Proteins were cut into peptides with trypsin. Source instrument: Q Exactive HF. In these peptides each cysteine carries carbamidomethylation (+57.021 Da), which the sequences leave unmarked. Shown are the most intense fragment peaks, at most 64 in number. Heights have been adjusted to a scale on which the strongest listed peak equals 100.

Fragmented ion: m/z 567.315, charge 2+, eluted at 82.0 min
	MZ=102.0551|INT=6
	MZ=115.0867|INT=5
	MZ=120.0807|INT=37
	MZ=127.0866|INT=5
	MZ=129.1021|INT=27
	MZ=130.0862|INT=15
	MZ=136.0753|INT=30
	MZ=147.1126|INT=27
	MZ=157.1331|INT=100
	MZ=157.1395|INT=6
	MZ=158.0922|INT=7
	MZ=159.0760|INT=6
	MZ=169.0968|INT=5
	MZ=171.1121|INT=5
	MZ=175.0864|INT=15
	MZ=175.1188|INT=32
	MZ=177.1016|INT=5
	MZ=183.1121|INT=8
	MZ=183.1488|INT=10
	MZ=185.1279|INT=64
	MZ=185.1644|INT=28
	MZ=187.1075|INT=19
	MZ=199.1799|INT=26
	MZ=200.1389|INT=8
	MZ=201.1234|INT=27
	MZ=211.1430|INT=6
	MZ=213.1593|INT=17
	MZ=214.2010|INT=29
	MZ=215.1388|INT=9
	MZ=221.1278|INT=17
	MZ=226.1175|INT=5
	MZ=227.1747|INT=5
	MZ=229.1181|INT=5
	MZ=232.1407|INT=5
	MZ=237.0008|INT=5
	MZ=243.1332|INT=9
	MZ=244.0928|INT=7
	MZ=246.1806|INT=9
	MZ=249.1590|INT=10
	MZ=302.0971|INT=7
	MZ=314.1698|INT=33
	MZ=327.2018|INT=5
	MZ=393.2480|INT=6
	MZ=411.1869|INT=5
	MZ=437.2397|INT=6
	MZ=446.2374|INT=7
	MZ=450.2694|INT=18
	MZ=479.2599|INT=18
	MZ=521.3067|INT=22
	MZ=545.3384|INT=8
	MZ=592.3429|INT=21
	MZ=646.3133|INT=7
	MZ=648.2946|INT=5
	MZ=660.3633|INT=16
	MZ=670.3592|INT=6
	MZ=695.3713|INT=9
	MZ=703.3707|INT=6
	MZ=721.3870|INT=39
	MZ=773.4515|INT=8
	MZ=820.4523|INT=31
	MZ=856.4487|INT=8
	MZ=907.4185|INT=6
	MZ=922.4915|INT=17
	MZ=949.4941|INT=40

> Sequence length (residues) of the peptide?
A total of 11 residues.

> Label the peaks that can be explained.
y1 147.11
y2 246.18
y3 393.25
y4 450.27
y5 521.31
y6 592.34
y7 721.39
y8 820.45
y9 949.49
b2 185.13
b3 314.17
y1-H2O 129.10
y1-NH3 130.09
y7-H2O 703.37
a2 157.13
int EV-CO 201.12
int LE-CO 215.14
int EV 229.12
int LE 243.13
immonium E 102.06
immonium F 120.08

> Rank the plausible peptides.
ALEVEAAGFVK
Assignment confidence: 99%